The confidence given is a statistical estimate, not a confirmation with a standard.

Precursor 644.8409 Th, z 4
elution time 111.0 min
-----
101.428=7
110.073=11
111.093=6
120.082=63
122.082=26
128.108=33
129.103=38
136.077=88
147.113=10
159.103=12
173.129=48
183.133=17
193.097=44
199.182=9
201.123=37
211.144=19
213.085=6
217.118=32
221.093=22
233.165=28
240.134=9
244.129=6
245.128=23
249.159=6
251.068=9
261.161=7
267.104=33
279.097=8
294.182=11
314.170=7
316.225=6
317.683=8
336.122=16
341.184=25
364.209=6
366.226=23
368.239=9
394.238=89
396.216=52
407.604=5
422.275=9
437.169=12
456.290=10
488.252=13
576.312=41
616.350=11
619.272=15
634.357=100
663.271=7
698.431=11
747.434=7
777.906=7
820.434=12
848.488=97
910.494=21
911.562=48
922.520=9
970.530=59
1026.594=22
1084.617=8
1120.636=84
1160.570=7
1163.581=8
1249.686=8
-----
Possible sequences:
1. VTGYDTPFPLVHEPIYLPDKFK - 99%
PTMs: none
Theoretical neutral mass: 2575.3363 Da
Explained intensity: 62%
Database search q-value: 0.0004
Measured neutral mass: 2575.334 Da
Explained peaks: y5+ at 634.36, y14++ at 848.49, imm Y at 136.08, y9+ at 1120.64, imm F at 120.08, y16++ at 970.53, a2+ at 173.13, int. GY-CO at 193.10, int. PLVHE at 576.31, y1-H2O+ at 129.10, b2+ at 201.12, int. PDK at 341.18, int. PF at 245.13, int. GY at 221.09, y7+ at 910.49, int. PL at 211.14, b6-H2O+ at 619.27, int. PDKF at 488.25, int. TGYD at 437.17, imm H at 110.07, y5-H2O+ at 616.35, y2+ at 294.18, y1+ at 147.11, y3+ at 422.28, b3-H2O+ at 240.13, y5++ at 317.68, y10+ at 1249.69, int. YD at 279.10, y6+ at 747.43, int. DK at 244.13, int. PD at 213.09

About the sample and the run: The origin of the sample is Paramecium tetraurelia. The sample: material: whole-cell extract; time: beginning of sexual cycle (meiosis); medium: WGP medium, then starved; extract: anti-FLAG immunoprecipitate. Digestion: trypsin. Spectra from Q Exactive.